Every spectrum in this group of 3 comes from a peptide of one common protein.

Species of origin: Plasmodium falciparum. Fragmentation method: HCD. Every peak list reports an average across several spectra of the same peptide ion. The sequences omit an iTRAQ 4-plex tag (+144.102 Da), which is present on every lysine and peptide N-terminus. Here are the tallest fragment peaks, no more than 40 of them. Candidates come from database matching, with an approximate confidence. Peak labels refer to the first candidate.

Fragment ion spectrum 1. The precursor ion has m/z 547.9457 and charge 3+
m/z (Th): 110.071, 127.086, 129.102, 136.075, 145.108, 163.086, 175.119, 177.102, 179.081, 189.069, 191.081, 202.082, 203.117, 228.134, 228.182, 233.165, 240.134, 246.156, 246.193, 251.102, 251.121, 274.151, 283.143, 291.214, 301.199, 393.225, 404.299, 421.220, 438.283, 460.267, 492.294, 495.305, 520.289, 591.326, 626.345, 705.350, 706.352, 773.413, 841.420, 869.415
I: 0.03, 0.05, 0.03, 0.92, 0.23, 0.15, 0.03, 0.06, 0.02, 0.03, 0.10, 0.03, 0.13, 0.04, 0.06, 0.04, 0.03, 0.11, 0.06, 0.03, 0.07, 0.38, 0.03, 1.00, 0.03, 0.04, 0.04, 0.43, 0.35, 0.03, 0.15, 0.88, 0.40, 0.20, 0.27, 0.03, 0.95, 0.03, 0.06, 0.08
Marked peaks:
136.075: immonium Y
145.108: whole tag
189.069: internal-MG
246.156: a1
274.151: b1
291.214: y1
393.225: a2
421.220: b2
438.283: y2
492.294: a3
495.305: y3
520.289: b3
591.326: b4
626.345: y4
706.352: b5
773.413: y5
841.420: a6
869.415: b6
Likeliest peptide: EFVADYFMGFK - very high

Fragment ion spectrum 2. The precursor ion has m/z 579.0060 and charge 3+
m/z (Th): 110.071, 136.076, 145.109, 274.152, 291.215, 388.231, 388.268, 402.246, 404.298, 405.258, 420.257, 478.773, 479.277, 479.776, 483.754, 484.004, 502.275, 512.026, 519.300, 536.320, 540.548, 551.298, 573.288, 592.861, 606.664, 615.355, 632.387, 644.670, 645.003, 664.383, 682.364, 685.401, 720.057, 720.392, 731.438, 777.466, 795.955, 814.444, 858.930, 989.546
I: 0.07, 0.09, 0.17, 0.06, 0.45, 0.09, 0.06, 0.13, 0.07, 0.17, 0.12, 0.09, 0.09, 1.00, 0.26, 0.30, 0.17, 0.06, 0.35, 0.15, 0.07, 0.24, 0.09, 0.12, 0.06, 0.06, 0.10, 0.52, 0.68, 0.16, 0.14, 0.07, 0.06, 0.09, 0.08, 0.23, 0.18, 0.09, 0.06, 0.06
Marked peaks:
145.109: whole tag
274.152: b1
291.215: y1
402.246: y2-H2O
420.257: y2
479.776: b6++
536.320: b7++
551.298: y3
592.861: b8++
664.383: y4
731.438: y10++
777.466: y5
989.546: y7
Likeliest peptide: EISKPDILMEK - very high

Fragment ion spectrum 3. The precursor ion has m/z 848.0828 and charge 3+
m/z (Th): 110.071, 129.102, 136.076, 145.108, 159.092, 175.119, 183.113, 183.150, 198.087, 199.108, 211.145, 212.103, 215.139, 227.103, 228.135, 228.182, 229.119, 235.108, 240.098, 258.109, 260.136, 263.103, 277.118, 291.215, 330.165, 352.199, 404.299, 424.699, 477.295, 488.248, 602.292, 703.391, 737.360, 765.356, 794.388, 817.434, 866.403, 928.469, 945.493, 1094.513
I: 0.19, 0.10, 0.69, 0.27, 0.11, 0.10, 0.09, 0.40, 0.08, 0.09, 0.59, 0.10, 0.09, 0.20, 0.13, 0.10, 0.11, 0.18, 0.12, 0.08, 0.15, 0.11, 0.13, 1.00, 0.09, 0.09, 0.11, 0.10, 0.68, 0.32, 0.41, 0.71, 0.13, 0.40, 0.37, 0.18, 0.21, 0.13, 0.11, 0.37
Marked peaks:
136.076: immonium Y
145.108: whole tag
159.092: immonium W
199.108: internal-PE-CO
212.103: internal-NP
215.139: internal-TL
227.103: internal-PE
228.135: internal-QV
229.119: internal-ID
235.108: internal-DF-CO
240.098: internal-EQ-H2O
258.109: internal-EQ
260.136: b1
263.103: internal-DF
277.118: internal-FE
291.215: y1
330.165: internal-TLD
352.199: y4++
477.295: y2
488.248: b3
602.292: b4
703.391: y4
737.360: a5
765.356: b5
817.434: y5
866.403: b6
928.469: y6-NH3
945.493: y6
1094.513: b8
Likeliest peptide: DIDNYTLDFEQVQNPEWK - very high

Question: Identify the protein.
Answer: Phospholipid scramblase (PLSCR, Q8IJH8).

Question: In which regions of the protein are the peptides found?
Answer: EFVADYFMGFK (65-75), EISKPDILMEK (125-135), DIDNYTLDFEQVQNPEWK (240-257).

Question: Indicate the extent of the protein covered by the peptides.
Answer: 40 of 275 residues covered (15%).